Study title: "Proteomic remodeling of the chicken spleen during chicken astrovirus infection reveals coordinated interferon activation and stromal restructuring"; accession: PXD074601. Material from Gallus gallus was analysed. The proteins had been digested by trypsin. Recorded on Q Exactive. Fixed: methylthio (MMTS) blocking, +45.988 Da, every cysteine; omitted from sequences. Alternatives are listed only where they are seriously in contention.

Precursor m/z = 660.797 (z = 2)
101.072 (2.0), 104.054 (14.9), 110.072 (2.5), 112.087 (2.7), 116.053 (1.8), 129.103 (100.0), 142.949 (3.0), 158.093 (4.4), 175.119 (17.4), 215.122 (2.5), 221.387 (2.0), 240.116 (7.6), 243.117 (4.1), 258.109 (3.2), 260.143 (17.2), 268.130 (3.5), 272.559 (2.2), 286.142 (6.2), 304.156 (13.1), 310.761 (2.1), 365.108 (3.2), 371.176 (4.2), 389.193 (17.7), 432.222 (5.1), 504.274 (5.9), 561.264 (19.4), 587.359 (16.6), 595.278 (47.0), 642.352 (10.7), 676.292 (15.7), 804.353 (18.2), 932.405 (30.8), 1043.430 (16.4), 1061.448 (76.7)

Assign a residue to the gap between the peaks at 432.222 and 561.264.
The gap is 129.042, which matches glutamate (E), residue mass 129.043.

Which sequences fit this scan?
MKEQQDEEQR - very high, 99%

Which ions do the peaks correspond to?
| m/z | ion |
|---|---|
| 175.119 | y1 |
| 432.222 | y3 |
| 561.264 | y4 |
| 676.292 | y5 |
| 804.353 | y6 |
| 932.405 | y7 |
| 1061.448 | y8 |
| 595.278 | y9^2 |
| 260.143 | b2 |
| 389.193 | b3 |
| 158.093 | y1-NH3 |
| 1043.430 | y8-H2O |
| 243.117 | b2-NH3 |
| 371.176 | b3-H2O |
| 258.109 | internal EQ |
| 101.072 | imm(Q) |
| 104.054 | imm(M) |
| 112.087 | imm(R-NH3) |

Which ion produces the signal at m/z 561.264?
The ion at m/z 561.264 is y4, corresponding to the last 4 residues (EEQR), charge 1+.

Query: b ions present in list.
b2 and b3.